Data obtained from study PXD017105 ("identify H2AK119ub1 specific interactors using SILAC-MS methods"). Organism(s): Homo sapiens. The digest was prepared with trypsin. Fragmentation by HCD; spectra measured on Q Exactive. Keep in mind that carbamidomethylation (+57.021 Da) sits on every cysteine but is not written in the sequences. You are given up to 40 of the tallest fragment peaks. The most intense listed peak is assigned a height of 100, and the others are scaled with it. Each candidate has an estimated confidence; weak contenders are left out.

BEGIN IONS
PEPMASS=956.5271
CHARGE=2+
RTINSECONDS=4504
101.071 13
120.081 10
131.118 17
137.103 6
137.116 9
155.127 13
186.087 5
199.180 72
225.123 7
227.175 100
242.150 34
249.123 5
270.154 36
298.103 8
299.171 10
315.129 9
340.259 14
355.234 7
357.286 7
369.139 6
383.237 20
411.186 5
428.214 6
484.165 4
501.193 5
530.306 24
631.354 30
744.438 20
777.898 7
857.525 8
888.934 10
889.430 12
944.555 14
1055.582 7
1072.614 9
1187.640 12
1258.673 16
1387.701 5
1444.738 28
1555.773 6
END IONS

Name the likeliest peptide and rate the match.
LLLQGEADQSLLTFIDK[Label:13C(6)15N(2)]
How sure: firm, 99%

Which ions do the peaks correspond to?
227.175 (b2) | 199.180 (a2) | 270.154 (y2) | 242.150 (internal LQ) | 631.354 (y5) | 1444.738 (y13) | 530.306 (y4) | 744.438 (y6) | 383.237 (y3) | 1258.673 (y11) | 340.259 (b3) | 944.555 (y8) | 155.127 (y1) | 101.071 (immonium Q) | 1187.640 (y10) | 120.081 (immonium F) | 299.171 (internal LQG) | 315.129 (internal QGE) | 1072.614 (y9) | 137.116 (y1-18) | 857.525 (y7) | 355.234 (internal LLQ) | 777.898 (y14-18^2) | 1055.582 (y9-17) | 1555.773 (y14-17) | 428.214 (internal LQGE) | 249.123 (internal TF) | 186.087 (internal QG)

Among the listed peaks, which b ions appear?
b2 and b3.

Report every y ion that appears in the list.
y1, y2, y3, y4, y5, y6, y7, y8, y9, y10, y11 and y13.